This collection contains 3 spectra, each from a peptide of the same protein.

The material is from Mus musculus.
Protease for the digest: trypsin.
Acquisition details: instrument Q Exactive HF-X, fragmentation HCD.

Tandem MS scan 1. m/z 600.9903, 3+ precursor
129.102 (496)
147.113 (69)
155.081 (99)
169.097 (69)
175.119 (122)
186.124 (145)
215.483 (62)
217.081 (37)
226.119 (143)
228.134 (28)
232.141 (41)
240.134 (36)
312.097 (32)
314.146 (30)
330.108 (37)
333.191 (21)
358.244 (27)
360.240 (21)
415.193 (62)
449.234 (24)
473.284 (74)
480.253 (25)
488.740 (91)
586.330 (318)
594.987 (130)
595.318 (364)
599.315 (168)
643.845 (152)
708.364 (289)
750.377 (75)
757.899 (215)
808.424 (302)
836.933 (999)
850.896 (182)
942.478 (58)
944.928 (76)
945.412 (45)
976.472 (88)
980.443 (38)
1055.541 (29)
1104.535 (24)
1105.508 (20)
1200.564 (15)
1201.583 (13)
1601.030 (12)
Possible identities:
1. KGTVEDVISRNEIQGR [0.99]
Matched peaks:
- b2-NH3, 169.10
- y1, 175.12
- b2, 186.12
- y2, 232.14
- y4, 473.28
- y8++, 480.25
- y10++, 586.33
- precursor-H2O+++, 594.99
- precursor-NH3+++, 595.32
- y11++, 643.85
- y12++, 708.36
- y13++, 757.90
- y14++, 808.42
- y15++, 836.93
- y8-NH3, 942.48

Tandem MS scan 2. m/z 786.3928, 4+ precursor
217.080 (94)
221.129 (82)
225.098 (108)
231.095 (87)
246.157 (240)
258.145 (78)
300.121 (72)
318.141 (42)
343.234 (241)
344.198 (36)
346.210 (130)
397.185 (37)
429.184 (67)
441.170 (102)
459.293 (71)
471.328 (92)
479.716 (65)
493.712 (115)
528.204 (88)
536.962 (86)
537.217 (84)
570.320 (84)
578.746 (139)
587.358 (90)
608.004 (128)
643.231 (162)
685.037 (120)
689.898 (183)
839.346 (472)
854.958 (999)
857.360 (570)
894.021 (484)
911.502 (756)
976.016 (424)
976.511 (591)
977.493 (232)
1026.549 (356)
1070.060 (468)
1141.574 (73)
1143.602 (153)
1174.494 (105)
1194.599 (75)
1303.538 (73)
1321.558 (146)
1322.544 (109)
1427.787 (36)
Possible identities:
1. SESHSDLTFSTELTNDERKQIHQIAQK [0.99]
Matched peaks:
- b2, 217.08
- int. SH, 225.10
- int. TE, 231.10
- y2-NH3, 258.15
- y3, 346.21
- b8++, 429.18
- b4, 441.17
- y4, 459.29
- b9-H2O++, 493.71
- b5, 528.20
- y5-NH3, 570.32
- y5, 587.36
- y15+++, 608.00
- b6, 643.23
- y11++, 689.90
- b8-H2O, 839.35
- y14++, 854.96
- b8, 857.36
- y15++, 911.50
- y16++, 976.02
- y16++ M+1, 976.51
- y17++, 1026.55
- y18++, 1070.06
- y19++, 1143.60
- b11-H2O, 1174.49
- b12-H2O, 1303.54
- b12, 1321.56

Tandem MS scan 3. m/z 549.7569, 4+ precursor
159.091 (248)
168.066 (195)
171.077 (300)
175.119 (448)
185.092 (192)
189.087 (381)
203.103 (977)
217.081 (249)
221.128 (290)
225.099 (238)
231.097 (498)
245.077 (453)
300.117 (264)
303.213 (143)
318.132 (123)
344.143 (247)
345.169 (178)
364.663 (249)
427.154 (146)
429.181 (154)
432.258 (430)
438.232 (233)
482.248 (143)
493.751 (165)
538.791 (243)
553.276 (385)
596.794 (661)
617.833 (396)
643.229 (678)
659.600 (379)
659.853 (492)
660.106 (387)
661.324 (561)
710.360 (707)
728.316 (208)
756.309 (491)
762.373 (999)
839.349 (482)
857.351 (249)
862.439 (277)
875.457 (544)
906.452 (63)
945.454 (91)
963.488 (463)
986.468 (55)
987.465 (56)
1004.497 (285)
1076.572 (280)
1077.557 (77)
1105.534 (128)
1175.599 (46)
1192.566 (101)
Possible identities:
1. SESHSDLTFSTELTNDERK [0.99]
Matched peaks:
- a2, 189.09
- int. TE-CO, 203.10
- b2, 217.08
- int. SH, 225.10
- int. TE, 231.10
- int. DE, 245.08
- y2, 303.21
- int. SHSD, 427.15
- b8++, 429.18
- y3, 432.26
- y7++, 438.23
- y8-H2O++, 493.75
- y9++, 553.28
- y10++, 596.79
- b6, 643.23
- y5, 661.32
- a7, 728.32
- b7, 756.31
- y6, 762.37
- b8-H2O, 839.35
- b8, 857.35
- y7, 875.46
- y8-NH3, 987.47
- y8, 1004.50
- y9, 1105.53
- y10, 1192.57

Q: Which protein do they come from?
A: NF-kappa-B-repressing factor (Nkrf, Q8BY02).

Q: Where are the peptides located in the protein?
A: KGTVEDVISRNEIQGR (524-539), SESHSDLTFSTELTNDERK (616-634), SESHSDLTFSTELTNDERKQIHQIAQK (616-642).

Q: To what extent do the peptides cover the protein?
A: Coverage 6% (43/690 residues).